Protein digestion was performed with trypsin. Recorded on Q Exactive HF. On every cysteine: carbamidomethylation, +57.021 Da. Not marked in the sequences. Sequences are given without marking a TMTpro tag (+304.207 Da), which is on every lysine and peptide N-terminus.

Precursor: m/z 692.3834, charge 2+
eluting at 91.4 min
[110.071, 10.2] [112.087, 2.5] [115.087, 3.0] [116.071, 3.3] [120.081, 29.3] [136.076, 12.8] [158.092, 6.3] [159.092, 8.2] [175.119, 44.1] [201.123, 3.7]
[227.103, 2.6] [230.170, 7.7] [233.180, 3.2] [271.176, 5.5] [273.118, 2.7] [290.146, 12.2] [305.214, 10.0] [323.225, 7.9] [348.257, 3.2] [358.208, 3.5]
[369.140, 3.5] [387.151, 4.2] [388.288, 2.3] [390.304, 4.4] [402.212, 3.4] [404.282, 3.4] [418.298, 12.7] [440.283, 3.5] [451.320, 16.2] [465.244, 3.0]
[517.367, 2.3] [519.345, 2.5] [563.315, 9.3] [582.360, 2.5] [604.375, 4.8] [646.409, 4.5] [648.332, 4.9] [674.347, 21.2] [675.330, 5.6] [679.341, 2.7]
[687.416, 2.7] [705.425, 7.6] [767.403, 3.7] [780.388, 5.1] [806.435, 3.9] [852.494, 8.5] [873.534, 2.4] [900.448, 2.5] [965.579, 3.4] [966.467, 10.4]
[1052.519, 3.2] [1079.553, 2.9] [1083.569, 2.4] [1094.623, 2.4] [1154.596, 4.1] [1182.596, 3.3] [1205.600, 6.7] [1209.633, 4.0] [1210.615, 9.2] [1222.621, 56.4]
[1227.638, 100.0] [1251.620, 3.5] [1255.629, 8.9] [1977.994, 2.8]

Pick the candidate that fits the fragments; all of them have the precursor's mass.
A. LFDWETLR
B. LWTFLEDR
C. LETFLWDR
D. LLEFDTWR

Candidate B: LWTFLEDR.

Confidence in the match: 0.99
Identified fragments: 175.119: y(1), 290.146: y(2), 679.341: y(5), 780.388: y(6), 966.467: y(7), 418.298: b(1), 604.375: b(2), 705.425: b(3), 852.494: b(4), 965.579: b(5), 1094.623: b(6), 158.092: y(1)-NH3, 273.118: y(2)-NH3, 687.416: b(3)-H2O, 390.304: a(1), 112.087: immonium R-NH3, 120.081: immonium F, 159.092: immonium W, 305.214: whole tag